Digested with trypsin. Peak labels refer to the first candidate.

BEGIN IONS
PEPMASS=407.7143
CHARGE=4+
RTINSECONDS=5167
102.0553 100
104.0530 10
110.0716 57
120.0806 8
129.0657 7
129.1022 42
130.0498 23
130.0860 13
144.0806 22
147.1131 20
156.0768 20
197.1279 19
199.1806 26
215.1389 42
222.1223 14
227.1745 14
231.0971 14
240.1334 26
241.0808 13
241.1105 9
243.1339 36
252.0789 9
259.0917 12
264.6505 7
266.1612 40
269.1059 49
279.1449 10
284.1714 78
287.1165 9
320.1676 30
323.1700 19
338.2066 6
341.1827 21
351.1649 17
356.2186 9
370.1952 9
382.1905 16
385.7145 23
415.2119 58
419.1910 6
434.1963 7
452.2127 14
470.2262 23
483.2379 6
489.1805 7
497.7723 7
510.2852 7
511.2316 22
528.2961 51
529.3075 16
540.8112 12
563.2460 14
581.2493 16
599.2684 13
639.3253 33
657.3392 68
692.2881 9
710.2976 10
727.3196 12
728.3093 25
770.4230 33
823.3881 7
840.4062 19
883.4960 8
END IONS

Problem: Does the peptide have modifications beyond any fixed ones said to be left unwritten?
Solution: No.

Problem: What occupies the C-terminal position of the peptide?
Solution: Lysine [K].

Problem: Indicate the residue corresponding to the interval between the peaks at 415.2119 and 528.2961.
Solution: The interval measures 113.0842 and matches leucine or isoleucine (L/I), residue mass 113.0841.

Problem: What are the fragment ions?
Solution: immonium E = 102.0553, y2+ = 284.1714, y5+ = 657.3392, y3+ = 415.2119, immonium H = 110.0716, y4+ = 528.2961, internal-MH = 269.1059, y1-H2O+ = 129.1022, internal-EL-CO = 215.1389, y2-H2O+ = 266.1612, internal-EL = 243.1339, y5-H2O+ = 639.3253, y6+ = 770.4230, y5-H2O++ = 320.1676, internal-LL-CO = 199.1806, b2-NH3+ = 240.1334, b6-NH3+ = 728.3093, y6++ = 385.7145, b4-NH3+ = 470.2262, internal-EIMH = 511.2316, b3-NH3+ = 341.1827, y1+ = 147.1131, b7-H2O+ = 840.4062, internal-IMH = 382.1905, internal-TE = 231.0971, internal-LL = 227.1745, internal-EE-H2O = 241.0808, y1-NH3+ = 130.0860, b5-NH3+ = 599.2684, internal-EE = 259.0917, b6-H2O+ = 727.3196, immonium M = 104.0530, internal-MH-CO = 241.1105, internal-ELL = 356.2186, b2-H2O++ = 120.0806, internal-TEEE = 489.1805, y4++ = 264.6505, y8-H2O++ = 497.7723, y4-H2O+ = 510.2852, internal-ELL-H2O = 338.2066

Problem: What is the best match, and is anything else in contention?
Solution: QKTEEELLEIMHK
How sure: 0.99

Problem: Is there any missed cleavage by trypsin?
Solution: 1 skipped, after K2.

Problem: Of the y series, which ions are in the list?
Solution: y1, y2, y3, y4, y5 and y6.

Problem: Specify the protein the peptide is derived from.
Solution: Carboxylesterase 1F (Ces1f, Q91WU0), residues 287 to 299.